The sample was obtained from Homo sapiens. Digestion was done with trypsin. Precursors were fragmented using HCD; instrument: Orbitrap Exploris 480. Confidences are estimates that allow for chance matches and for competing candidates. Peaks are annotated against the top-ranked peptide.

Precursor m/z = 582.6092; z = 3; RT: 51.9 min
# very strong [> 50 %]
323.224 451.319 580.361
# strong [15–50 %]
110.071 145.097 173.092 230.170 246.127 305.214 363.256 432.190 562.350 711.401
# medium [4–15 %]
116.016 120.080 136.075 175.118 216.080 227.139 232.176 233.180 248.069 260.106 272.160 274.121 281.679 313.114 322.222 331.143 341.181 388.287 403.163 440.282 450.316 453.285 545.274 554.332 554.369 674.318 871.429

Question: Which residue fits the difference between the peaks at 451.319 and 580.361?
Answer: Measured gap 129.042 versus residue mass 129.043: a match to glutamate (E).

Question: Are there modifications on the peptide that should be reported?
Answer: Yes, the peptide has carbamidomethylation on C4, carbamidomethylation on C9 and a TMTpro tag on K12.

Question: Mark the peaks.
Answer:
y1 +K[+304.2071]: 451.319
y2 +E: 580.361
y3 +M: 711.401
y4 +C[+57.0215]: 871.429
b2 +TA: 173.092
b3 +V: 272.160
b4 +C[+57.0215]: 432.190
b5 +I: 545.274
b6 +E: 674.318
y2-H2O: 562.350
y2-H2O 2+: 281.679
a2: 145.097
C[+57.0215]I-CO internal: 246.127
SC[+57.0215] internal: 248.069
VC[+57.0215] internal: 260.106
C[+57.0215]I internal: 274.121
AVC[+57.0215] internal: 331.143
C[+57.0215]IE internal: 403.163
cleaved tag: 305.214

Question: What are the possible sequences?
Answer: TAVC[+57.0215]IENSC[+57.0215]MEK[+304.2071] [99%]

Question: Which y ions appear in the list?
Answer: y1, y2, y3 and y4.

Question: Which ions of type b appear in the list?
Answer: b2, b3, b4, b5 and b6.